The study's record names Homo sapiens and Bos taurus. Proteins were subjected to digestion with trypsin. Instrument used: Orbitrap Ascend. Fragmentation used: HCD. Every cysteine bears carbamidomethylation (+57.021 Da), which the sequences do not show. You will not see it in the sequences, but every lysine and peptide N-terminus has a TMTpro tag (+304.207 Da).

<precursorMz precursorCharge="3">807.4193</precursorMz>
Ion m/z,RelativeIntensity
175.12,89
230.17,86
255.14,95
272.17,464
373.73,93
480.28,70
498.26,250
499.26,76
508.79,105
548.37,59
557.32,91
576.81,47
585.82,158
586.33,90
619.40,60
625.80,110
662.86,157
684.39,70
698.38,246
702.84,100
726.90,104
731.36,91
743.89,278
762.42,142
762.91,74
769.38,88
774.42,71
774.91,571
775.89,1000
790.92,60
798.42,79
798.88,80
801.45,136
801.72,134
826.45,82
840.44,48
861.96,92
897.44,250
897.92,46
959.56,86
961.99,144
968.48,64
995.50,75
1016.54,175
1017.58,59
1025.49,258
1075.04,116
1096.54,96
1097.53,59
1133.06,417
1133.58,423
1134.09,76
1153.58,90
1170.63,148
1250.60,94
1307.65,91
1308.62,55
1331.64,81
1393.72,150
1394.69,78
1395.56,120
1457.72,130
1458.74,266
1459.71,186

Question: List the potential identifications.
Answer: LRGDAAAGPGPGAGAGAAAEPEPR
Match confidence: 0.99

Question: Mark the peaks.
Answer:
175.12 → y1
255.14 → y2-NH3
272.17 → y2
373.73 → b4^2+
480.28 → b7^2+
498.26 → y4
508.79 → b8^2+
557.32 → b9^2+
576.81 → b10-H2O^2+
585.82 → b10^2+
625.80 → y14^2+
662.86 → b12^2+
698.38 → b13^2+
702.84 → y16^2+
726.90 → b14^2+
731.36 → y17^2+
762.42 → b15^2+
769.38 → y7
790.92 → b16^2+
826.45 → b17^2+
840.44 → y8
861.96 → b18^2+
897.44 → y9
959.56 → b7
961.99 → b20^2+
968.48 → y10
1025.49 → y11
1075.04 → b22^2+
1096.54 → y12
1170.63 → b10
1250.60 → y14
1307.65 → y15